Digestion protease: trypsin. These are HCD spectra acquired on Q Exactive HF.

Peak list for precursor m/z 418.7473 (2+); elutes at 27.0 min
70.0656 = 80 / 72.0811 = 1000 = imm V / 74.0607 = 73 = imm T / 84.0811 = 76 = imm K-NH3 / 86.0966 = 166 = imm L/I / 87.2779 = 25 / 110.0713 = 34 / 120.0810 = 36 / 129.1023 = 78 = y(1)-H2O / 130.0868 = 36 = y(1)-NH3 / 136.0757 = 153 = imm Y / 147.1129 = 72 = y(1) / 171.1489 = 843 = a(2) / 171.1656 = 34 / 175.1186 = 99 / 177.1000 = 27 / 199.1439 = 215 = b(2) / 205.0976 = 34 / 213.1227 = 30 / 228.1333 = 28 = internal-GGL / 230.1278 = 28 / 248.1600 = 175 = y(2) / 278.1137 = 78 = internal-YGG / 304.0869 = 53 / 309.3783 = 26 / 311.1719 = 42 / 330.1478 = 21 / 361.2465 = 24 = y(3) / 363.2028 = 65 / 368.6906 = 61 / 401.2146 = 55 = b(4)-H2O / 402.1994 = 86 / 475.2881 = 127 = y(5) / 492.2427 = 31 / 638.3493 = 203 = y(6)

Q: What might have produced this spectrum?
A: VVYGGLTK
Confidence: 98%

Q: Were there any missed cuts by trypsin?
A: Missed sites: 0.

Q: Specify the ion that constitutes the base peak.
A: m/z 72.0811 = imm V; the immonium ion of valine.

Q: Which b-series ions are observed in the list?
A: b2.